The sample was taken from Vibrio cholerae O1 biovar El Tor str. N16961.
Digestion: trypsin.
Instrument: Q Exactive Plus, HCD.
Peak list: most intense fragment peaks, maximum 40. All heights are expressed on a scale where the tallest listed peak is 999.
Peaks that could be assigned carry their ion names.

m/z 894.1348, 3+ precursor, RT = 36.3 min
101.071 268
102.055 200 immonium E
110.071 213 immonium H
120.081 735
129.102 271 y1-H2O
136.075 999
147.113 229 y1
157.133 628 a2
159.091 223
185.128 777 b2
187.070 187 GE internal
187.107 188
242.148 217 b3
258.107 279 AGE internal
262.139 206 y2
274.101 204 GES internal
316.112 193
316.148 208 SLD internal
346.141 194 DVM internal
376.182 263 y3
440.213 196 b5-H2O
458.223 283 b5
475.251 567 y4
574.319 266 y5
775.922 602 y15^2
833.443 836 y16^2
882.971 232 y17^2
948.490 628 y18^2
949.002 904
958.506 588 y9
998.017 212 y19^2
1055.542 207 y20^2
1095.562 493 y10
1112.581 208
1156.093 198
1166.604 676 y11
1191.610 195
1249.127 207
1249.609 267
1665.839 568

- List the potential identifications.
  {"IAGESLDVMVN(+0.98)GTLIAHGEVVVVNDK": 0.98}

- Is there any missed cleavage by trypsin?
  No.

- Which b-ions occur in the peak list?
  b2, b3 and b5.

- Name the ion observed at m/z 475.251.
  The signal at m/z 475.251 is annotated y4: the last 4 residues (VNDK), charge 1+.

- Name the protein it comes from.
  Flagellar motor switch protein FliN (VC_2125, Q9KQ76), residues 94 to 119.